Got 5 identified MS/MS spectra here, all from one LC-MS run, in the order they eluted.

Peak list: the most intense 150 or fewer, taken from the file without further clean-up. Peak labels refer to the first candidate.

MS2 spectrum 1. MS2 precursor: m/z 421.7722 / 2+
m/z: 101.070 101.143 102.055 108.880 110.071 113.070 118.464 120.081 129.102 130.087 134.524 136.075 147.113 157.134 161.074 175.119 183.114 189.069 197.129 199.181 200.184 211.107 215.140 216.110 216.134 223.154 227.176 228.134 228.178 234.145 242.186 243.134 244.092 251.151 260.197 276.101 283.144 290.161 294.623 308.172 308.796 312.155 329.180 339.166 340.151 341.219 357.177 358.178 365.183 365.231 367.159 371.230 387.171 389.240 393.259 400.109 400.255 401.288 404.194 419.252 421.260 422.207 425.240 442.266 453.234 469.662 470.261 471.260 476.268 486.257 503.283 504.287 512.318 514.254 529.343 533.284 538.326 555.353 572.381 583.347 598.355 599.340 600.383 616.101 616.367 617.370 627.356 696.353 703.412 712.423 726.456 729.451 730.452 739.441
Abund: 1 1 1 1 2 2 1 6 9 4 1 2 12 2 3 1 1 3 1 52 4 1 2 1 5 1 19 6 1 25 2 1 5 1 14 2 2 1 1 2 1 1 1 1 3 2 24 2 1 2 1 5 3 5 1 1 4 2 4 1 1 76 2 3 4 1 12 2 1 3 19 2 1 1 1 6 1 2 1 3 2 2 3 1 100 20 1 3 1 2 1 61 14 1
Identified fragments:
immonium E	102.055
y1-H2O	129.102
y1-NH3	130.087
y1	147.113
a2	199.181
a2 iso1	200.184
int EL-CO	215.140
b2	227.176
int LN	228.134
b2 iso1	228.178
y2-H2O	242.186
int EL	243.134
int NE	244.092
y2	260.197
int LNE-H2O	339.166
int LLN	341.219
int LNE	357.177
int LNE iso1	358.178
y6++	365.231
y3-H2O	371.230
y3	389.240
int LLNE	470.261
int LLNE iso1	471.260
y4-NH3	486.257
y4	503.283
y4 iso1	504.287
a5	555.353
b5	583.347
y5-H2O	598.355
y5-NH3	599.340
y5	616.367
y5 iso1	617.370
y6-NH3	712.423
y6	729.451
y6 iso1	730.452
Candidates:
* ILLNELK (prob. 99%)
Chemical formula: C39H71N9O11
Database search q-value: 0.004
Source protein: GTPase Obg (obg, F0REG0)
Organism: Cellulophaga lytica

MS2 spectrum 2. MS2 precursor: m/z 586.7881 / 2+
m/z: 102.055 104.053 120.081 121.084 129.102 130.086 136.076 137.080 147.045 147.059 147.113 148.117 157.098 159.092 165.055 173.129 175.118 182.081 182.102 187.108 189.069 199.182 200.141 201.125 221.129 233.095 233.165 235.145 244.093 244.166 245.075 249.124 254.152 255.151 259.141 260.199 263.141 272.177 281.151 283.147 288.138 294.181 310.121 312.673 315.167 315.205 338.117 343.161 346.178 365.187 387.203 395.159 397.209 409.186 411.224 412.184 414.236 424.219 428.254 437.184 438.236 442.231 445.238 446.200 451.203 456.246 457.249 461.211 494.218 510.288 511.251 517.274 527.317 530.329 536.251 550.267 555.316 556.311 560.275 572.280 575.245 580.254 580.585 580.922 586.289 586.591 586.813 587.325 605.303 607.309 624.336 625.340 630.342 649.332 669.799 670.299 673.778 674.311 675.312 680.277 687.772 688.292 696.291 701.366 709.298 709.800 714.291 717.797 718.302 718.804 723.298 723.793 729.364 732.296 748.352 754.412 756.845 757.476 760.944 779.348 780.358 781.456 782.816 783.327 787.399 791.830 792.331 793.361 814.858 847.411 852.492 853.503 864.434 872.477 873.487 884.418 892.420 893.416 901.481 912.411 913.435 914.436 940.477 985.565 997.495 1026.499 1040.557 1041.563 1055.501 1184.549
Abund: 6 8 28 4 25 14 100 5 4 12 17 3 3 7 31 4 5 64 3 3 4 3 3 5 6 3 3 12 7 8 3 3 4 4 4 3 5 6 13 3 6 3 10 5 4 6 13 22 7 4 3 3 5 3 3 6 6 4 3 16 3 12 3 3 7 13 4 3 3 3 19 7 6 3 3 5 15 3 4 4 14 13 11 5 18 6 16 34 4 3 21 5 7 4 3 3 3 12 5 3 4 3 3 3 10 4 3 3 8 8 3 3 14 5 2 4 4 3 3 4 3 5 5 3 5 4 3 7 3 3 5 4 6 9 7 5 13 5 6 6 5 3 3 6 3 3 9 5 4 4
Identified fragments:
immonium E	102.055
a2	129.102
immonium Y	136.076
immonium Y iso1	137.080
b2	157.098
y1	182.081
int GGE	244.093
y2-H2O	263.141
y2	281.151
a4	315.167
b4	343.161
a5	414.236
b5-H2O	424.219
int C[+71.0371]YV	437.184
b5	442.231
int LC[+71.0371]Y	451.203
a6	527.317
b6	555.316
a7	701.366
b7	729.364
a8	864.434
b8	892.420
b8 iso1	893.416
y9-H2O	1055.501
Candidates:
* VGGEVLC[+71.0371]YVY (prob. 90%)
Source protein: Small ribosomal subunit protein uS8 (rpsH, F0RF06)
Organism: Cellulophaga lytica

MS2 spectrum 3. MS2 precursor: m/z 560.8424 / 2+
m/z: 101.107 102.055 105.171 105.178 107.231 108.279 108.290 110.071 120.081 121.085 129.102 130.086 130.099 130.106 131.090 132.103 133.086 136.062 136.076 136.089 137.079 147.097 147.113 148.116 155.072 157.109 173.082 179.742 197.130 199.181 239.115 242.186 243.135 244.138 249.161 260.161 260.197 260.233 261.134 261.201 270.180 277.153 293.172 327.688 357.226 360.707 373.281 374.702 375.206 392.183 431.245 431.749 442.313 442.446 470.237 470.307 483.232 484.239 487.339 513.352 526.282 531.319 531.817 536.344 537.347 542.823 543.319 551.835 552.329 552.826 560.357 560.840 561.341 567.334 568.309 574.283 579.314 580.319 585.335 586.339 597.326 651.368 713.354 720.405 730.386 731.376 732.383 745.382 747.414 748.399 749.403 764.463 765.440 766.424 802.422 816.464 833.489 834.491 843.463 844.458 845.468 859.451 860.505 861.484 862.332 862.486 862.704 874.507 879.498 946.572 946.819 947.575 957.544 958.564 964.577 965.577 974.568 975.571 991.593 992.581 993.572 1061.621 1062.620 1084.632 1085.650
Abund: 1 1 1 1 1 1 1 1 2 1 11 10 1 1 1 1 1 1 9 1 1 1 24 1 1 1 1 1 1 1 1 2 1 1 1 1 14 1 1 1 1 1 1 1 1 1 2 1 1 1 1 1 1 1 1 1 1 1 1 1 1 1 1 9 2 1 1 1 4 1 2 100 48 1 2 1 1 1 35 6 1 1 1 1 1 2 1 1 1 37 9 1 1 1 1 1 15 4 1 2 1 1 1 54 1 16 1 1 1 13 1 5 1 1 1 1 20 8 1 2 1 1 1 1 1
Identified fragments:
immonium K	101.107
y1-H2O	129.102
y1-NH3	130.086
y1-H2O iso1	130.106
y1-NH3 iso1	131.090
immonium Y	136.076
immonium Y iso1	137.079
y1	147.113
y1 iso1	148.116
y2-H2O	242.186
int YL-CO	249.161
y4-NH3++	260.161
y2	260.197
y2 iso1	261.201
int YL	277.153
b5++	293.172
b3	357.226
y3	373.281
b6++	374.702
b6++ iso1	375.206
int LDY	392.183
b7++	431.245
b7++ iso1	431.749
a4	442.313
b4	470.307
y4	536.344
y4 iso1	537.347
precursor-H2O++	551.835
precursor-NH3++	552.329
precursor-NH3++ iso1	552.826
precursor++	560.840
precursor++ iso1	561.341
b5-NH3	568.309
b5	585.335
b5 iso1	586.339
y5	651.368
a6	720.405
b6-H2O	730.386
b6-NH3	731.376
b6-NH3 iso1	732.383
b6	748.399
b6 iso1	749.403
a7	833.489
a7 iso1	834.491
b7-NH3	844.458
b7-NH3 iso1	845.468
y7-NH3	860.505
b7	861.484
b7 iso1	862.486
a8	946.572
a8 iso1	947.575
b8-NH3	957.544
y8	964.577
y8 iso1	965.577
b8	974.568
b8 iso1	975.571
Candidates:
* RSLLDYLIK (prob. 99%)
Chemical formula: C52H89N13O14
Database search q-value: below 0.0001
Source protein: Small ribosomal subunit protein uS15 (rpsO, F0RB85)
Organism: Cellulophaga lytica

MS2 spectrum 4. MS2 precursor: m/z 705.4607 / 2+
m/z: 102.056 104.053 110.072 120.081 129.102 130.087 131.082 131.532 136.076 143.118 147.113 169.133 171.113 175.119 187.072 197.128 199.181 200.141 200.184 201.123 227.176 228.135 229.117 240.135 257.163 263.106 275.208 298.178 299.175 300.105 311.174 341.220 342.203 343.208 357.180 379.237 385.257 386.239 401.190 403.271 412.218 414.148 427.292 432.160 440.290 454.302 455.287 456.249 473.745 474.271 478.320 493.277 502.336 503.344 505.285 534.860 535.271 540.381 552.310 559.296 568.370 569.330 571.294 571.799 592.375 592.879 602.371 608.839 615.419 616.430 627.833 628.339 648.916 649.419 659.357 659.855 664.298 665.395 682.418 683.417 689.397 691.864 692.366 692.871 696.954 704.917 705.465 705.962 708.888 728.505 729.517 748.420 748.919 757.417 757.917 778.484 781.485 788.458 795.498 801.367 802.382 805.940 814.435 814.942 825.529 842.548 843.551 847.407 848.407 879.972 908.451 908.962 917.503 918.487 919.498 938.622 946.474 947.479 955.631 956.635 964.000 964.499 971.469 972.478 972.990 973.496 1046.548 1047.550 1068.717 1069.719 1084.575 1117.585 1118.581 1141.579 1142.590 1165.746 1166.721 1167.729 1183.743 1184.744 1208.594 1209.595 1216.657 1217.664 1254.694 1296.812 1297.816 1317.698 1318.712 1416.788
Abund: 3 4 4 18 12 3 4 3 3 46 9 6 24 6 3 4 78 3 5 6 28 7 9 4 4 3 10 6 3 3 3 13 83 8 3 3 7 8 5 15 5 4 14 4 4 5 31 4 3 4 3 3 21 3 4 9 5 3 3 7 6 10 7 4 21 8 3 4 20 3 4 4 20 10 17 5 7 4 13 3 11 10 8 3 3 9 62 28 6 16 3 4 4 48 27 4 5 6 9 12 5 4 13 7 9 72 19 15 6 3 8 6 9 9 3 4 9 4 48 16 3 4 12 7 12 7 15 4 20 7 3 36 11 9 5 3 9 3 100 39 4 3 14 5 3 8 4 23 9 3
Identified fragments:
y1-H2O	129.102
y1-NH3	130.087
y1	147.113
a2	199.181
int IN-CO	200.141
a2 iso1	200.184
int ID-CO	201.123
b2	227.176
int IN	228.135
int ID	229.117
int QK	257.163
y2	275.208
int LIN	341.220
b3	342.203
b3 iso1	343.208
y3-H2O	385.257
y3-NH3	386.239
y3	403.271
a4	427.292
int NLLV	440.290
int LINL	454.302
b4	455.287
int DLIN	456.249
y8++	478.320
y4	502.336
y9++	534.860
b5	568.370
y10++	592.375
y10++ iso1	592.879
y5	615.419
y11++	648.916
y11++ iso1	649.419
b6	682.418
b6 iso1	683.417
y6	728.505
b7	795.498
y7	842.548
y7 iso1	843.551
y8	955.631
y8 iso1	956.635
y9	1068.717
y9 iso1	1069.719
y10-NH3	1166.721
y10-NH3 iso1	1167.729
y10	1183.743
y10 iso1	1184.744
Candidates:
* IIDLINLLVQKK (prob. 99%)
Chemical formula: C66H120N16O17
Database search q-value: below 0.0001
Source protein: Glyceraldehyde-3-phosphate dehydrogenase, type I (Celly_0589, F0RAN1)
Organism: Cellulophaga lytica
Likely interfering peptide: AVEGMNPVTVAEEVSKAVER [z=3] - b2 171.113, y1 175.119, b4 357.180, y4 474.271, y6 689.397, y7 788.458, y8 917.503, y9 1046.548, y10 1117.585, y11 1216.657, y12 1317.698

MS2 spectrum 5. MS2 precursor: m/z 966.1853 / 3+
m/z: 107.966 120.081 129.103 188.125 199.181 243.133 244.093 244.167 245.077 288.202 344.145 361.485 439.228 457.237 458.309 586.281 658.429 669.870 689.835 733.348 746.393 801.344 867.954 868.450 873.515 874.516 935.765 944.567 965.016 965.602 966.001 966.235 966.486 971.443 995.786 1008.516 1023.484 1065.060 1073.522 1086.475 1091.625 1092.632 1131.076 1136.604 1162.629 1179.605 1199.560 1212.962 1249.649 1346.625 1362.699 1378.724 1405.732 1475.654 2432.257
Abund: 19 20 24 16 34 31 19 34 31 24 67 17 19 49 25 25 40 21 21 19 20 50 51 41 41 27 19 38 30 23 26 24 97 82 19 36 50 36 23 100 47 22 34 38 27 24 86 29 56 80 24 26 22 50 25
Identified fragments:
immonium F	120.081
y2	288.202
y4	458.309
y6	658.429
b14++	746.393
b16++	867.954
b16++ iso1	868.450
y8	873.515
y8 iso1	874.516
y9	944.567
y10	1091.625
y10 iso1	1092.632
b11	1136.604
b13	1378.724
y13	1405.732
Candidates:
* [-17.0265]-QAGLKQEDLGLIELNEAFASQSLAVIR (prob. 90%)
Chemical formula: C128H210N34O42
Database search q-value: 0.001
Source protein: Acetyl-CoA acetyltransferase (Celly_2544, F0RIL7)
Organism: Cellulophaga lytica
Likely interfering peptide: EDVLEFIDGINDDFYK [z=2] - b2 245.077, b3 344.145, y6 801.344, y8 971.443, y9 1086.475, y10 1199.560, y11 1346.625, b13 1475.654

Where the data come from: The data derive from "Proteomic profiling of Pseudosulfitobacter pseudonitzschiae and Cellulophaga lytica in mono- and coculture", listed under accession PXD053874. The study's record names Cellulophaga lytica and Pseudosulfitobacter pseudonitzschiae. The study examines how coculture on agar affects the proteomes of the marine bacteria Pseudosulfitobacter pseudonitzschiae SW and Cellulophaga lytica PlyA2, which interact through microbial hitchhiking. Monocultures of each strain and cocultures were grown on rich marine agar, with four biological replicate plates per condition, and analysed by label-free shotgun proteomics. Sample details: material: cells from agar colonies; medium: RMAR agar (1.2% agar). Protein digestion was performed with trypsin. Instrument: Orbitrap Exploris 480 (fragmentation by HCD).